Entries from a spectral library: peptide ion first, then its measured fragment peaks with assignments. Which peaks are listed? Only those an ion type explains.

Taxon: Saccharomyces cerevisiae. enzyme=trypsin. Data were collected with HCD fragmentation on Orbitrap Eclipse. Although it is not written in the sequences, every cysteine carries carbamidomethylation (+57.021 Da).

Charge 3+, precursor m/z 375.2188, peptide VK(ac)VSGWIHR
{110.072, 17} (immonium H)
{112.087, 2} (immonium R-NH3)
{117.066, 1} (int SG-CO)
{126.092, 92} (immonium K(ac)-NH3)
{143.118, 4} (immonium K(ac))
{145.061, 2} (int SG)
{156.593, 6} (y2^2)
{157.109, 3} (y1-H2O)
{158.093, 6} (y1-NH3)
{159.092, 53} (immonium W)
{159.113, 8} (int VS-CO)
{169.098, 1} (int VS-H2O)
{175.120, 62} (y1)
{187.109, 4} (int VS)
{213.136, 3} (y3^2)
{216.114, 6} (int GW-CO)
{223.157, 2} (int IH-CO)
{226.120, 3} (int VSG-H2O)
{242.187, 64} (a2)
{244.109, 6} (int GW)
{244.130, 2} (int VSG)
{251.151, 6} (int IH)
{253.155, 5} (b2-NH3)
{270.182, 36} (b2)
{294.169, 7} (y2-H2O)
{295.153, 21} (y2-NH3)
{297.663, 6} (y4-NH3^2)
{306.176, 4} (y4^2)
{312.179, 65} (y2)
{331.142, 13} (int SGW)
{334.686, 5} (y5^2)
{339.204, 1} (int K(ac)VS-H2O)
{357.191, 1} (int GWI)
{357.215, 4} (int K(ac)VS)
{369.197, 1} (y6-H2O^2)
{369.251, 6} (b3)
{378.203, 9} (y6^2)
{408.237, 6} (y3-NH3)
{414.237, 4} (int K(ac)VSG)
{425.264, 56} (y3)
{430.210, 3} (int VSGW)
{444.227, 2} (int SGWI)
{513.304, 2} (b5)
{594.318, 1} (y4-NH3)
{611.344, 13} (y4)
{651.340, 3} (y5-NH3)
{668.365, 34} (y5)
{737.387, 5} (y6-H2O)
{738.374, 8} (y6-NH3)
{755.397, 100} (y6)
{837.445, 1} (y7-NH3)
{854.466, 16} (y7)
Assignment confidence: 0.95

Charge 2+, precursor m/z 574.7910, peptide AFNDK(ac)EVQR
{120.081, 60} (immonium F)
{126.092, 37} (immonium K(ac)-NH3)
{143.118, 4} (immonium K(ac))
{175.120, 33} (y1)
{191.118, 72} (a2)
{219.114, 17} (b2)
{230.078, 4} (int ND)
{262.119, 7} (int FN)
{286.153, 6} (y2-NH3)
{300.156, 5} (int K(ac)E)
{303.179, 18} (y2)
{333.157, 3} (b3)
{377.146, 6} (int FND)
{400.184, 7} (int NDK(ac))
{402.247, 21} (y3)
{415.184, 2} (int DK(ac)E)
{448.184, 3} (b4)
{465.736, 3} (y7^2)
{513.278, 3} (y4-H2O)
{530.758, 3} (y8-NH3^2)
{531.290, 42} (y4)
{539.274, 3} (y8^2)
{701.396, 43} (y5)
{816.423, 45} (y6)
{913.439, 20} (y7-NH3)
{930.465, 100} (y7)
Assignment confidence: 0.99

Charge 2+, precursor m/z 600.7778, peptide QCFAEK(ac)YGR
{120.081, 21} (immonium F)
{126.092, 100} (immonium K(ac)-NH3)
{136.076, 18} (immonium Y)
{143.118, 19} (immonium K(ac))
{158.093, 5} (y1-NH3)
{175.120, 47} (y1)
{232.141, 8} (y2)
{271.086, 6} (b2-H2O)
{272.071, 14} (b2-NH3)
{289.098, 6} (b2)
{339.167, 6} (y5-NH3^2)
{395.205, 6} (y3)
{419.139, 10} (b3-NH3)
{520.240, 10} (int EK(ac)YG)
{565.310, 17} (y4)
{591.773, 51} (p-H2O^2)
{676.340, 6} (y5-H2O)
{694.354, 26} (y5)
{765.390, 33} (y6)
{912.460, 38} (y7)
{1072.481, 6} (y8)
Assignment confidence: 0.99